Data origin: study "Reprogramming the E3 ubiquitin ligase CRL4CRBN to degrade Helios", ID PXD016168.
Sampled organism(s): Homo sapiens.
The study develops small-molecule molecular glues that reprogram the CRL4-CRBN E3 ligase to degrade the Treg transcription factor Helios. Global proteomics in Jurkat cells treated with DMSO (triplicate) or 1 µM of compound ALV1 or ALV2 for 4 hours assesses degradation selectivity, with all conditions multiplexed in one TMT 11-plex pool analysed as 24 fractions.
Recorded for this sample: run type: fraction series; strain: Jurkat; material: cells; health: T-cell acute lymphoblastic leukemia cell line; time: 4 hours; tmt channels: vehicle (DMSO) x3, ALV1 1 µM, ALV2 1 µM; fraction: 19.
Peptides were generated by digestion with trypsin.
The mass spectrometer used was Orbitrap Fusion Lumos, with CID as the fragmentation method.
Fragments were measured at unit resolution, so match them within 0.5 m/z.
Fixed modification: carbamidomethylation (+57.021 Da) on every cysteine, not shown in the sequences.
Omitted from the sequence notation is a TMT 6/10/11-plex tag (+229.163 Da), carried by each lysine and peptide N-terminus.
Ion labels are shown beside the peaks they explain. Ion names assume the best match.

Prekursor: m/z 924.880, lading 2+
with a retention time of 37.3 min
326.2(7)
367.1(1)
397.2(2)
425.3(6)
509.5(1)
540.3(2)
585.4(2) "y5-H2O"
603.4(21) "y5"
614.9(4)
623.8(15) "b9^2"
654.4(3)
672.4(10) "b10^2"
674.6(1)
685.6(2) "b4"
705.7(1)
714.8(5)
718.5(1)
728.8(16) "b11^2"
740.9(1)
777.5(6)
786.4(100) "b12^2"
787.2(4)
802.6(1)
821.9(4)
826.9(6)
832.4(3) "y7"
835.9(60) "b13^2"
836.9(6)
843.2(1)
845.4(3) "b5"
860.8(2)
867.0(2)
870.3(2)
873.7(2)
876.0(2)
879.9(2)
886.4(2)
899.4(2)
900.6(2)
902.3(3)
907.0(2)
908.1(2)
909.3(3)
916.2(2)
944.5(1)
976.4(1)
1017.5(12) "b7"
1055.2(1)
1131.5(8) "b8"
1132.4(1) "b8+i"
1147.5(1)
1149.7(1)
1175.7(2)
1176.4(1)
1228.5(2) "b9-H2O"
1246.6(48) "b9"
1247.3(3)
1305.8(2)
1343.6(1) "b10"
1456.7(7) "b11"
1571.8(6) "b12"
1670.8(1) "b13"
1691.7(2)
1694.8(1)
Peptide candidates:
* HTGCCGDNDPIDVC: 99%
Mods: only the fixed ones; Elemental formula: C69[13C]4H114N21[15N]O28S3; Calculated monoisotopic mass: 1847.7440 Da; Explained intensity: 74%; Protein match: Inorganic pyrophosphatase (PPA1, Q15181); Residues: 110-123; Protein's organism: Homo sapiens; Termini: one end was not made by the enzyme